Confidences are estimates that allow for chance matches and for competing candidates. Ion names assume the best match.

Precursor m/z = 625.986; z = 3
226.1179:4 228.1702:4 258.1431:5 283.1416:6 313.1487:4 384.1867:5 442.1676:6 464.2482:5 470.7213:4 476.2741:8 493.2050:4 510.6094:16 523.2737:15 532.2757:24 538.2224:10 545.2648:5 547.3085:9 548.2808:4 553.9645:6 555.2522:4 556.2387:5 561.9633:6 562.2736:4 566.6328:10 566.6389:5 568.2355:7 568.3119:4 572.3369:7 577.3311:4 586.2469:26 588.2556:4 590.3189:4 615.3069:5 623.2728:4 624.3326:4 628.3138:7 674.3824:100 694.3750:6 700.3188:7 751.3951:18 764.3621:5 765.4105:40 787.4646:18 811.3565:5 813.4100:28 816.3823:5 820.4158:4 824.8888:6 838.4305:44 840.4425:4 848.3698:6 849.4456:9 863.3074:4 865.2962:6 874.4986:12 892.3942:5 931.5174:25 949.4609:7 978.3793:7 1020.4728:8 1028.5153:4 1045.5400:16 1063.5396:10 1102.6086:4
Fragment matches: y8 at 838.4305; b8 at 813.4100; PGQTSD internal at 586.2469; y10 2+ at 532.2757; y7 at 751.3951; y10-H2O at 1045.5400; y10-H2O 2+ at 523.2737; y10 at 1063.5396; y5 at 547.3085; y4 at 476.2741; y9-NH3 at 949.4609; y6 at 694.3750; y16 2+ at 824.8888; PGQ internal at 283.1416; y16-NH3 2+ at 816.3823; PGQT internal at 384.1867; y2-H2O at 258.1431; b2 at 228.1702; PQS internal at 313.1487; y8-H2O at 820.4158
Proposed peptides:
  VKPGQTSDPQSGFATVEK [90%]
Formula: C81H130N22O29
Theoretical neutral mass: 1874.9374 Da
Explained intensity: 38%
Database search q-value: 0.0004
Neutral mass: 1874.936 Da
Residues the ladder does not order: V1-K2, P3-D8, P9-Q10, T15-K18

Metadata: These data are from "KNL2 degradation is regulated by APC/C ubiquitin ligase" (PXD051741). Species: Arabidopsis thaliana. Sample conditions: extract: IgG bead affinity purification, in-gel tryptic digest. Protease used: trypsin. Instrument | maXis.